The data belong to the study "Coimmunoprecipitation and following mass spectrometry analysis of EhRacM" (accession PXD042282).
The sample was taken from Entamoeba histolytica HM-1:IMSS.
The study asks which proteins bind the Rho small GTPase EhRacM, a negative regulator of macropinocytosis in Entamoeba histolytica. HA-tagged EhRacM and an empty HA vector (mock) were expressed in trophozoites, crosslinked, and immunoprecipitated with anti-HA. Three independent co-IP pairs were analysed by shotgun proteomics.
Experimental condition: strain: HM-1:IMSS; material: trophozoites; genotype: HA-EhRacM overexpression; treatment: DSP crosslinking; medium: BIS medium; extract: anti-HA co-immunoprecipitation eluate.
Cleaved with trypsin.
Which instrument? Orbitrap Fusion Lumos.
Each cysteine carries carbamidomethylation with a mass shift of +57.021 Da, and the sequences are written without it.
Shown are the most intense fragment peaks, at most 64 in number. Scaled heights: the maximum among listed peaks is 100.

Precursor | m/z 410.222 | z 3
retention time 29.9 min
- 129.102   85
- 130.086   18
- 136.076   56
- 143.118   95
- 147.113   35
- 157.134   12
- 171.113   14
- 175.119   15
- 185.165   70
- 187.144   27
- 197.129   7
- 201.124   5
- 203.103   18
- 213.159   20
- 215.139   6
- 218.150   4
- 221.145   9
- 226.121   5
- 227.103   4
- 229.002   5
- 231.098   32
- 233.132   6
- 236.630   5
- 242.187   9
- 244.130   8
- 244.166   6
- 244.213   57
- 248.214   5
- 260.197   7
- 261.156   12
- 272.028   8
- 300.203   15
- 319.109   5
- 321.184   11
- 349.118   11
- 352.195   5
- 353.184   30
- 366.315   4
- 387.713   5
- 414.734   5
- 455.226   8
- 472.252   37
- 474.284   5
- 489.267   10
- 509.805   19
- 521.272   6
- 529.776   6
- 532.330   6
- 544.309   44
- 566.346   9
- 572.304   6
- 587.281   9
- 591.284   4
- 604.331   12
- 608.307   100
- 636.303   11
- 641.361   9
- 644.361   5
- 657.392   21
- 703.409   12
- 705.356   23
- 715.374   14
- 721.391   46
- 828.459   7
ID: GITEIKDPNNK
Estimated probability: 99%
Matched intensity: 31%; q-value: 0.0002; Residues whose order the peaks leave open: G1-I2, T3-E4, P8-N9
Fragment annotation:
y1	147.113
y2	261.156
y4	472.252
y4^2+	236.630
y5	587.281
y6	715.374
y7	828.459
y7^2+	414.734
y9^2+	529.776
b2	171.113
y1-H2O	129.102
y1-NH3	130.086
y2-NH3	244.130
y4-NH3	455.226
a2	143.118
a3	244.166